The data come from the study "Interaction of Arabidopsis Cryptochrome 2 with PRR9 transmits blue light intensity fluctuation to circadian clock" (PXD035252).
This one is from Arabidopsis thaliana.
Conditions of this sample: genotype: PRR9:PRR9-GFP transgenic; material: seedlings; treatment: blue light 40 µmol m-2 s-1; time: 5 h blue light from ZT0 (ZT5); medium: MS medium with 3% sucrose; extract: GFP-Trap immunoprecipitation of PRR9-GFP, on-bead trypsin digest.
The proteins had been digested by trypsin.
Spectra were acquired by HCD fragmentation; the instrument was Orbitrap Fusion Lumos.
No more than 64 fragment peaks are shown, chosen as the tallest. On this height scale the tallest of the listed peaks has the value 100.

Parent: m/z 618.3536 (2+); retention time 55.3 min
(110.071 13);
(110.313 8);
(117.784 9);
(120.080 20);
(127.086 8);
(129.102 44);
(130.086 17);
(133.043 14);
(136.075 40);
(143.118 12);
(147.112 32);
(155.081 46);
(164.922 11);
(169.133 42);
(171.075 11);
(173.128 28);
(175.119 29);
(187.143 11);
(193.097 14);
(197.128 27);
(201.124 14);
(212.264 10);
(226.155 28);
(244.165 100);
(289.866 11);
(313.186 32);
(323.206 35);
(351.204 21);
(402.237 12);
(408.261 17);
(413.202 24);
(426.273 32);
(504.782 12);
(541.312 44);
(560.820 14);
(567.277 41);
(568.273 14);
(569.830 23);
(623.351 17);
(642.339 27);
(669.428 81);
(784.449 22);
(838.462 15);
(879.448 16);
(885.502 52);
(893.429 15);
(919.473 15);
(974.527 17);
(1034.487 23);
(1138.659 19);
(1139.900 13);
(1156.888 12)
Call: PGPVTDPSKLPK (very high)
Calculated mass: 1234.6921 Da; Precursor mass error: +0.4 ppm; Bonds covered: 8 of 11; Measured neutral mass: 1234.693 Da; Termini: one end was not made by the enzyme
Fragment matches:
147.112	y1
244.165	y2
669.428	y6
784.449	y7
885.502	y8
541.312	y10(2+)
1138.659	y11
569.830	y11(2+)
155.081	b2
351.204	b4
567.277	b6
879.448	b9
129.102	y1-H2O
130.086	y1-NH3
226.155	y2-H2O
560.820	y11-H2O(2+)
974.527	b10-H2O
127.086	a2
323.206	a4
169.133	int. PV-CO
173.128	int. VT-CO
197.128	int. PV
201.124	int. VT
313.186	int. PSK
413.202	int. PVTD
426.273	int. PSKL